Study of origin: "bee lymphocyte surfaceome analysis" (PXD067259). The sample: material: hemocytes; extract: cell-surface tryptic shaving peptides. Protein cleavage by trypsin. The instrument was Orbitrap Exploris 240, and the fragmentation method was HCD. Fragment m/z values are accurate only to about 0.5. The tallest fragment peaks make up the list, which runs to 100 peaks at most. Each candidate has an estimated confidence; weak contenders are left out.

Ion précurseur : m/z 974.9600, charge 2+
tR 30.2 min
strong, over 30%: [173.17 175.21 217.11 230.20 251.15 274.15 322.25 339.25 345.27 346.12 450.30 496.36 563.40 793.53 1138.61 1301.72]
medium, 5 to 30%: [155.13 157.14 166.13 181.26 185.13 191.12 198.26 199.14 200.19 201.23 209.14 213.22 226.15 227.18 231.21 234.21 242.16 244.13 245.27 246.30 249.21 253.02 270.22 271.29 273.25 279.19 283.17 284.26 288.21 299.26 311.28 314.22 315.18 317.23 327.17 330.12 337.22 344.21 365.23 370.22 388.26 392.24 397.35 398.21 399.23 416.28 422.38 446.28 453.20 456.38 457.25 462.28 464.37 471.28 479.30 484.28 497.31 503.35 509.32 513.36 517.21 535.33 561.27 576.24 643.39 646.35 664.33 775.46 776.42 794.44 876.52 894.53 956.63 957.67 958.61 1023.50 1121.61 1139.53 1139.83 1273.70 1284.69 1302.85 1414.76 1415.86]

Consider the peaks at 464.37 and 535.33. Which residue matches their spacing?
Gap: 70.96 | Match: alanine (A) | Residue mass: 71.04

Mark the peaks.
191.12 is y2 | 464.37 is y5 | 535.33 is y6 | 251.15 is b2 | 322.25 is b3 | 450.30 is b4 | 563.40 is b5 | 664.33 is b6 | 793.53 is b7 | 894.53 is b8 | 1023.50 is b9 | 1138.61 is b10 | 1301.72 is b11 | 1414.76 is b12 | 230.20 is y3-H2O | 446.28 is y5-H2O | 646.35 is b6-H2O | 775.46 is b7-H2O | 876.52 is b8-H2O | 1121.61 is b10-NH3 | 422.38 is a4 | 794.44 is b7 isotope | 1139.53 is b10 isotope | 1302.85 is b11 isotope | 1415.86 is b12 isotope

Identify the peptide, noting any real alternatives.
IHAQLTETEDYLATDGAT
Match probability: 99%

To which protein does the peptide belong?
Laminin subunit gamma-1 (LOC409474, A0A7M7MQZ9), residues 1153 to 1170.